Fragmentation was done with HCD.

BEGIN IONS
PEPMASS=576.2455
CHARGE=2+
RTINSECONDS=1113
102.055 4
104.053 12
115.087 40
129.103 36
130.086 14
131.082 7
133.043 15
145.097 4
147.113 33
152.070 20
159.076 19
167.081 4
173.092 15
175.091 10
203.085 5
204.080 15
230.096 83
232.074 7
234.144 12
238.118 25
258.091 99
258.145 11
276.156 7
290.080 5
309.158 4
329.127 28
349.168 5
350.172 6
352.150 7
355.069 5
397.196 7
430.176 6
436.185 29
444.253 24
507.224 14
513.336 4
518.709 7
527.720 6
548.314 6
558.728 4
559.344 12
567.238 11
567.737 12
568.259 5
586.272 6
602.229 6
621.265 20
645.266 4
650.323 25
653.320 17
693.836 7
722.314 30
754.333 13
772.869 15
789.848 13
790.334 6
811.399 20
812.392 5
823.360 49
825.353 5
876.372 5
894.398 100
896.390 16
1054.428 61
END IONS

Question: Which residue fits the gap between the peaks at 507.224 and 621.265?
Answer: The separation is 114.041, consistent with asparagine (N) at residue mass 114.043.

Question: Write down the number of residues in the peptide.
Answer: A total of 10 residues.

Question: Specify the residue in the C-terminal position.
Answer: K = lysine.

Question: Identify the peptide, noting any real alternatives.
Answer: {"PC(cam)ATTNAC(cam)EK": "confident, 99%"}

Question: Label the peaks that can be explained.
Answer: y8 = 894.398; b2 = 258.091; a2 = 230.096; y9 = 1054.428; y7 = 823.360; y1-18 = 129.103; y1 = 147.113; y6 = 722.314; y3 = 436.185; b3 = 329.127; y5 = 621.265; imm. C(cam) = 133.043; internal-C(cam)A-28 = 204.080; internal-AT = 173.092; y1-17 = 130.086; y4 = 507.224; precursor-17^2+ = 567.737; precursor-18^2+ = 567.238; y2-18 = 258.145; internal-C(cam)A = 232.074; y9-18^2+ = 518.709; y2 = 276.156; b4 = 430.176; y9^2+ = 527.720; internal-C(cam)E = 290.080; internal-AT-28 = 145.097; b6 = 645.266; imm. E = 102.055

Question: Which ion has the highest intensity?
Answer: The annotation at m/z 894.398 is y8, which stands for the last 8 residues (ATTNACEK), charge 1+.

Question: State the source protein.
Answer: Keratin, type I cuticular Ha3-II (KRT33B, Q14525), residues 371 to 380.

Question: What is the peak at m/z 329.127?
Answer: The signal at m/z 329.127 is annotated b3: the first 3 residues (PCA), charge 1+.

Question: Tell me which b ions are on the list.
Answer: b2, b3, b4 and b6.